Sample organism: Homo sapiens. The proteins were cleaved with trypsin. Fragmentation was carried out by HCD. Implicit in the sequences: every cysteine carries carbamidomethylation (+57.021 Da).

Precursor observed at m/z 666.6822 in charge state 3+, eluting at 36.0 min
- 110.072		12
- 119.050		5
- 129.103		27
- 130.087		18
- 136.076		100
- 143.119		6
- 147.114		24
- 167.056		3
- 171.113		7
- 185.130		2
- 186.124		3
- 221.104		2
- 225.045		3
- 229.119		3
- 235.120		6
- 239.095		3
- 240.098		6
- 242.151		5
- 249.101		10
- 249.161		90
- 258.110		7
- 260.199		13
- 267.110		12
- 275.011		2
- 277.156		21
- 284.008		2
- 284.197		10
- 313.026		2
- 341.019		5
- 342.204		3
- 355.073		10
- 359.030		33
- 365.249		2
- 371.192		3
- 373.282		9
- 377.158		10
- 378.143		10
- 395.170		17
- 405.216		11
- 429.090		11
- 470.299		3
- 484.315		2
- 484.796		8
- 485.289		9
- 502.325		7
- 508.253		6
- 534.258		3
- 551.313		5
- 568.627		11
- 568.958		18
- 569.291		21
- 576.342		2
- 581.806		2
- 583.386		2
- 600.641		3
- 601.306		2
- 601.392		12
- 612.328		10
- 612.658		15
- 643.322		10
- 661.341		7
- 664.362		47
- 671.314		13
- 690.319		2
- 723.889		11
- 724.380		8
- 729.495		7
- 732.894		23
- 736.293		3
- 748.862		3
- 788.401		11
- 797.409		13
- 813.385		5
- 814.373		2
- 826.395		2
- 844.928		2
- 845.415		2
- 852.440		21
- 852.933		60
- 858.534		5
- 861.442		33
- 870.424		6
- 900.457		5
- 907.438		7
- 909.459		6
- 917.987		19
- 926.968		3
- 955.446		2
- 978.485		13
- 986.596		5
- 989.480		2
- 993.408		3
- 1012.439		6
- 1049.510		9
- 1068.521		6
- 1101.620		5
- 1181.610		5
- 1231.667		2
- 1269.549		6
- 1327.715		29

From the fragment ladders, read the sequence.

The precursor, m/z 666.6822 with charge state 3+, has neutral mass 1997.025 Da.

The y series goes from the C-terminus, and its starting value is water plus a proton (19.018):
y1 147.114: +128.096 = K
y2 260.199: +113.085 = L/I
y3 373.282: +113.083 = L/I
y4 502.325: +129.043 = E
y5 601.392: +99.067 = V
y6 729.495: +128.103 = K
y7 858.534: +129.039 = E
y8 986.596: +128.062 = Q
y9 1101.620: +115.024 = D
y11 1327.715: +226.095 = a gap consistent with E + P
Subtract the last y ion from the whole peptide (MH+): 670.32 = a stretch that the mass alone does not identify

Stepping through the b ions from the N-terminus, beginning from a proton (1.007):
b2 277.156: +276.149 = a gap consistent with L/I + Y
b3 405.216: +128.060 = Q
b4 534.258: +129.042 = E
b5 671.314: +137.056 = H
b 1012.439: +341.125 = a stretch that the mass alone does not identify
b 1269.549: +257.110 = a gap consistent with A + W, or E + Q

From these steps alone: <gap 276.149>QEH<gap 226.095>DQEKVELLK. I and L are not distinguished.

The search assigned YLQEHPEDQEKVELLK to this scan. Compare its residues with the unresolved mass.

276.149 = YL (calculated 276.147)
226.095 = PE (calculated 226.095)
Whole peptide: calculated 1997.011 Da, measured 1997.025.

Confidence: 99%
Assigned peaks: 147.11 [y1 +K], 260.20 [y2 +L], 373.28 [y3 +L], 502.33 [y4 +E], 601.39 [y5 +V], 729.50 [y6 +K], 365.25 [y6²⁺], 858.53 [y7 +E], 986.60 [y8 +Q], 1101.62 [y9 +D], 551.31 [y9²⁺], 1327.72 [y11 +PE], 664.36 [y11²⁺], 732.89 [y12²⁺ +H], 797.41 [y13²⁺ +E], 861.44 [y14²⁺ +Q], 917.99 [y15²⁺ +L], 612.33 [y15³⁺], 277.16 [b2 +YL], 405.22 [b3 +Q], 534.26 [b4 +E], 671.31 [b5 +H], 1012.44 [b8 +PED], 1269.55 [b10 +QE], 748.86 [b12²⁺ +KV], 813.39 [b13²⁺ +E], 129.10 [y1-H2O], 130.09 [y1-NH3], 484.32 [y4-H2O], 583.39 [y5-H2O], 484.80 [y8-H2O²⁺], 723.89 [y12-H2O²⁺], 724.38 [y12-NH3²⁺], 788.40 [y13-H2O²⁺], 852.44 [y14-H2O²⁺], 852.93 [y14-NH3²⁺], 690.32 [b11-H2O²⁺], 249.16 [a2], 643.32 [a5], 229.12 [int. VE], 235.12 [int. HP], 240.10 [int. QE-H2O], 242.15 [int. LQ], 249.10 [int. EH-H2O], 258.11 [int. QE], 267.11 [int. EH], 342.20 [int. VEL], 371.19 [int. LQE], 377.16 [int. QEH-H2O], 395.17 [int. QEH], 470.30 [int. KVEL], 508.25 [int. LQEH], 110.07 [immonium H], 136.08 [immonium Y], 612.66 [y15³⁺ 13C]